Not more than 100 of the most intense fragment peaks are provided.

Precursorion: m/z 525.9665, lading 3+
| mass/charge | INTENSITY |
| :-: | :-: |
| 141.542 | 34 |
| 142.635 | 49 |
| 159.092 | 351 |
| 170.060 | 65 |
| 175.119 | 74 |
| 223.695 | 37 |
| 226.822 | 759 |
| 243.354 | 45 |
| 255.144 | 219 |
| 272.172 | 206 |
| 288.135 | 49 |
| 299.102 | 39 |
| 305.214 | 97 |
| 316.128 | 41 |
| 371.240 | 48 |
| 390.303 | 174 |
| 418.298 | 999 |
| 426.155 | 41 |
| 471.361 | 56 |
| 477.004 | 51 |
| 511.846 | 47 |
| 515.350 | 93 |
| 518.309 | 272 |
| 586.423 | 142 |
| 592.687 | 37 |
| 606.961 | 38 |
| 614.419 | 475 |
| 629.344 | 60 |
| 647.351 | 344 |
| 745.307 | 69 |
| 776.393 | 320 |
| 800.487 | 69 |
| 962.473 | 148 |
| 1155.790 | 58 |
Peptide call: [+304.2071]-IPVWEEFVPR (confident, 99%)
Formula: C70[13C]7H115N15[15N]2O18
Calculated monoisotopic mass: 1574.8782 Da
Precursor error: -0.3 ppm
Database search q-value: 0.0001
Measured neutral mass: 1574.878 Da
Peak annotations:
175.119: y1
272.172: y2
371.240: y3
518.309: y4
647.351: y5
776.393: y6
962.473: y7
418.298: b1
515.350: b2
614.419: b3
255.144: y2-NH3
629.344: y5-H2O
390.303: a1
586.423: a3
288.135: int. WE-CO
316.128: int. WE
159.092: Imm-W
305.214: cleaved tag

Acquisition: Peptides were produced with trypsin as the protease. Instrument used: Orbitrap Fusion Lumos.